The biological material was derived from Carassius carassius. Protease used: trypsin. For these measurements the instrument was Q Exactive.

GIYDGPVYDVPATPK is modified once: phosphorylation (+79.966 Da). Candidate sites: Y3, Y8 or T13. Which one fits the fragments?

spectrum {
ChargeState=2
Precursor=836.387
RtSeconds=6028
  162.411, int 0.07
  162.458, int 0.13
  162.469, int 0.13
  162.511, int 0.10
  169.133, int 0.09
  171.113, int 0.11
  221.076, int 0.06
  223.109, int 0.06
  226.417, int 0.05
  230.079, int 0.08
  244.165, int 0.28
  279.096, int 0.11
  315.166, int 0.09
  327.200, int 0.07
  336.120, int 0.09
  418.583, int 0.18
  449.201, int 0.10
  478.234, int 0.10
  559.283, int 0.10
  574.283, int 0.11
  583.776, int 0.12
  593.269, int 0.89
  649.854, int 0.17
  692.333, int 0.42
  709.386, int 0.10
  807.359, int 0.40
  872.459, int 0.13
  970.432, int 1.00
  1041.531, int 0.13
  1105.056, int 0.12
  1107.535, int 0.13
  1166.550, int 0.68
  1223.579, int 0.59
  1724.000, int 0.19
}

The peptide is GIYDGPVYDVPAT(ph)PK, with the modification on T13. On the basis of y5 at 593.269, y6 at 692.333 and y7 at 807.359, the site that fits is T13, not Y8. Supporting ion data: y5 at 593.269, y8 at 970.432 and y10 at 1166.550. Fit: T13, not Y3.

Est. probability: 0.99
Ion assignments:
970.432	y8
593.269	y5
1166.550	y10
1223.579	y11
692.333	y6
807.359	y7
244.165	y2
872.459	y8-98
583.776	y10(2+)
171.113	b2
279.096	internal YD
574.283	internal PVYDV
709.386	y7-98
449.201	b4
336.120	internal YDG
327.200	y3-98